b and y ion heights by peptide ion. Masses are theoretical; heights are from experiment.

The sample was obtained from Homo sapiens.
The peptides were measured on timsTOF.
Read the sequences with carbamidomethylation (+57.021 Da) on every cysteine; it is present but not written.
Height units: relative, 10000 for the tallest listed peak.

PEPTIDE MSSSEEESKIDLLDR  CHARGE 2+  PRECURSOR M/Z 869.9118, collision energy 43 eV
403.23 / 10000 = y3
516.31 / 2433 = y4
522.19 / 5767 = b5
631.34 / 8647 = y5
651.23 / 5947 = b6
744.43 / 6938 = y6
780.27 / 4143 = b7
872.52 / 5317 = y7
959.55 / 4595 = y8
995.40 / 6035 = b9
1088.59 / 3513 = y9
1108.48 / 5947 = b10
1223.51 / 5317 = b11
1346.68 / 6665 = y11

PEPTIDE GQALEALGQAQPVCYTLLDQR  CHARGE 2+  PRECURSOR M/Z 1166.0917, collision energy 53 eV
418.20 / 2041 = y3
499.25 / 3945 = b5
531.29 / 5713 = y4
570.29 / 10000 = b6
683.37 / 4421 = b7
740.39 / 748 = b8
745.42 / 5444 = y6
868.45 / 3264 = b9
939.49 / 3877 = b10
1067.55 / 2380 = b11
1068.51 / 1904 = y8
1167.58 / 4626 = y9
1264.64 / 2722 = y10
1463.73 / 3130 = y12

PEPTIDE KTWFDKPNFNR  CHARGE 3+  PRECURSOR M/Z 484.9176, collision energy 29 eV
289.16 / 2625 = y2
324.17 / 2625 = y5²⁺
388.21 / 2546 = y6²⁺
436.23 / 551 = y3
519.26 / 3596 = y8²⁺
550.27 / 2703 = y4
563.30 / 971 = b4
612.30 / 1365 = y9²⁺
647.33 / 10000 = y5
662.83 / 3018 = y10²⁺
775.42 / 2467 = y6
806.42 / 2834 = b6
890.45 / 5015 = y7
1037.52 / 1234 = y8

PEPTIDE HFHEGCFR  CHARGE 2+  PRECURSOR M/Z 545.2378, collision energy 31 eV
285.13 / 5815 = b2
539.24 / 9458 = y4
668.28 / 5581 = y5
768.29 / 5195 = b6
805.34 / 10000 = y6
952.41 / 4961 = y7

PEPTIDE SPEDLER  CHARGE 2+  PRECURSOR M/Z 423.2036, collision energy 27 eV
304.16 / 1307 = y2
314.13 / 967 = b3
417.25 / 3066 = y3
429.16 / 654 = b4
532.27 / 8140 = y4
542.25 / 184 = b5
661.32 / 10000 = y5
671.29 / 589 = b6
758.37 / 2394 = y6

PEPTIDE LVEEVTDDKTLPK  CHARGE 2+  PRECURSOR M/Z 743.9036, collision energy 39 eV
244.17 / 7529 = y2
342.20 / 8091 = b3
357.25 / 7417 = y3
471.24 / 8540 = b4
586.39 / 6968 = y5
671.36 / 6631 = b6
701.42 / 10000 = y6
786.39 / 5732 = b7
816.45 / 1124 = y7
901.41 / 3933 = b8
917.49 / 2247 = y8
1016.56 / 2247 = y9
1243.64 / 3821 = b11
1274.65 / 5171 = y11

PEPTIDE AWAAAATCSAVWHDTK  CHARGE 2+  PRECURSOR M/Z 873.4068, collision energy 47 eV
329.16 / 7402 = b3
400.20 / 10000 = b4
471.24 / 3501 = b5
500.25 / 5698 = y4
686.33 / 4900 = y5
785.39 / 4399 = y6
943.46 / 5898 = y8
1103.49 / 3000 = y9
1275.58 / 2900 = y11
1417.65 / 5000 = y13

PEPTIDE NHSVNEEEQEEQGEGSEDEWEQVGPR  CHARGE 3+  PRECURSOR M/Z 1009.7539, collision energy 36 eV
329.19 / 10000 = y3
428.26 / 4133 = y4
534.22 / 6865 = b9²⁺
552.25 / 3667 = b5
556.32 / 3333 = y5
598.74 / 4800 = b10²⁺
663.27 / 4268 = b11²⁺
685.36 / 5532 = y6
727.29 / 8799 = b12²⁺
810.34 / 4067 = b7
820.33 / 6064 = b14²⁺
848.84 / 7666 = b15²⁺
851.87 / 4734 = y15²⁺
871.44 / 5068 = y7
892.35 / 3467 = b16²⁺
916.39 / 5200 = y16²⁺
939.38 / 2866 = b8
956.88 / 6802 = b17²⁺
980.91 / 3867 = y17²⁺
1000.48 / 2534 = y8
1078.91 / 7534 = b19²⁺
1115.51 / 4333 = y9
1325.52 / 3066 = b11
1350.03 / 1466 = b23²⁺
1574.67 / 2333 = y14

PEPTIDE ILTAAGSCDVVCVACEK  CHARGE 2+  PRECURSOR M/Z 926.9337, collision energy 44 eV
328.22 / 7632 = b3
399.26 / 2106 = b4
436.19 / 6929 = y3
470.30 / 6143 = b5
507.22 / 5703 = y4
527.32 / 10000 = b6
606.29 / 5791 = y5
614.35 / 4912 = b7
766.32 / 8247 = y6
774.38 / 5176 = b8
865.39 / 4824 = y7
889.41 / 4824 = b9
964.46 / 9033 = y8
988.48 / 4561 = b10
1079.49 / 7896 = y9
1087.55 / 4561 = b11
1239.52 / 4299 = y10
1326.55 / 6313 = y11
1383.57 / 4473 = y12
1417.68 / 4648 = b14
1454.61 / 2544 = y13

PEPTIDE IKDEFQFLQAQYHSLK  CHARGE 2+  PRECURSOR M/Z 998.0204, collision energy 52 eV
347.23 / 10000 = y3
633.32 / 8149 = b5
647.35 / 6641 = y5
761.38 / 9414 = b6
775.41 / 1765 = y6
846.45 / 3865 = y7
908.45 / 924 = b7
974.51 / 3696 = y8
1021.54 / 4285 = b8
1087.59 / 1681 = y9
1149.59 / 756 = b9
1220.63 / 3193 = b10
1234.66 / 2017 = y10
1509.78 / 3193 = y12

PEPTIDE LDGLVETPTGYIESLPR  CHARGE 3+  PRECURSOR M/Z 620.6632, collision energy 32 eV
385.26 / 3066 = y3
399.22 / 4734 = b4
472.29 / 10000 = y4
601.33 / 2267 = y5
617.33 / 5332 = y11²⁺
714.41 / 3467 = y6
728.38 / 3667 = b7
877.48 / 3201 = y7
934.50 / 4734 = y8
1035.55 / 3066 = y9
1132.60 / 2200 = y10

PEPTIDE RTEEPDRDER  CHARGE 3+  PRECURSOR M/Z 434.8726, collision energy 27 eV
258.16 / 2047 = b2
304.16 / 3618 = y2
387.20 / 10000 = b3
394.19 / 4048 = y6²⁺
419.19 / 5332 = y3
500.23 / 4810 = b8²⁺
516.24 / 4189 = b4
564.75 / 3142 = b9²⁺
573.75 / 7285 = y9²⁺
728.32 / 6050 = b6
1146.50 / 2285 = y9

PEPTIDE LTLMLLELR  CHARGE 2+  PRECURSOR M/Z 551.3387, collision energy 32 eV
288.20 / 2954 = y2
417.25 / 8296 = y3
459.26 / 9092 = b4
530.33 / 5908 = y4
572.35 / 6816 = b5
643.41 / 5112 = y5
774.45 / 8184 = y6
887.54 / 10000 = y7
988.59 / 5684 = y8

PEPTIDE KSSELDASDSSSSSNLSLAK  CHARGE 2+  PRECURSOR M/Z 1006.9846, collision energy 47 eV
303.17 / 10000 = b3
418.27 / 8589 = y4
545.29 / 6001 = b5
645.39 / 7178 = y6
660.32 / 3882 = b6
731.36 / 7529 = b7
819.46 / 7764 = y8
1595.70 / 3176 = b16